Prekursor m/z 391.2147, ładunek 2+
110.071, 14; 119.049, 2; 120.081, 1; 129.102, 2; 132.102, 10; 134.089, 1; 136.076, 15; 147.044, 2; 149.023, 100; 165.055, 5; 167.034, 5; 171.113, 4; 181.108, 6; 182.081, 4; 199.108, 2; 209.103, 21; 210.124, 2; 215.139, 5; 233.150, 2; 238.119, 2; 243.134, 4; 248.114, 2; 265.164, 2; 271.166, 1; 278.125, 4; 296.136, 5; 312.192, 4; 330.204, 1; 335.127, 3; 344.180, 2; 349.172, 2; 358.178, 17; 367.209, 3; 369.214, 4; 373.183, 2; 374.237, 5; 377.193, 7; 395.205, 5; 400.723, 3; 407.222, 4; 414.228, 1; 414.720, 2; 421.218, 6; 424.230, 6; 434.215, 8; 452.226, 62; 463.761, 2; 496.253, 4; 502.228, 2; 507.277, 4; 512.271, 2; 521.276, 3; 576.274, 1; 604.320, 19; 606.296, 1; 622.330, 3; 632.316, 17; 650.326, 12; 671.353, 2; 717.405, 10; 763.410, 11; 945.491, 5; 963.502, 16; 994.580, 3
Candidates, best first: {"HASVGPTL": 0.99}
PTMs: none
Chemical formula: C34H56N10O11
Monoisotopic mass: 780.4130 Da
Precursor error: +2.4 ppm
Matched intensity: 41%
Bond coverage: 6 of 7
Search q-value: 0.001
Protein match: Olfactomedin-like protein 2B (OLFML2B, Q68BL8)
Taxon: Homo sapiens
Residues whose order the peaks leave open: H1-A2
Peaks accounted for: 132.102 (y1), 233.150 (y2), 330.204 (y3), 209.103 (b2), 296.136 (b3), 395.205 (b4), 452.226 (b5), 650.326 (b7), 215.139 (y2-H2O), 312.192 (y3-H2O), 369.214 (y4-H2O), 278.125 (b3-H2O), 377.193 (b4-H2O), 434.215 (b5-H2O), 632.316 (b7-H2O), 181.108 (a2), 367.209 (a4), 424.230 (a5), 622.330 (a7), 110.071 (H immonium)

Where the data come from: The sample was taken from Homo sapiens. Sample conditions: material: primary tumor tissue (colon); clinical group: colorectal adenocarcinoma; extract: HLA class I peptides (W6/32 immunoprecipitation). Was there a digestion step? No, the peptides were measured without protease treatment. MS/MS acquired on Orbitrap Ascend.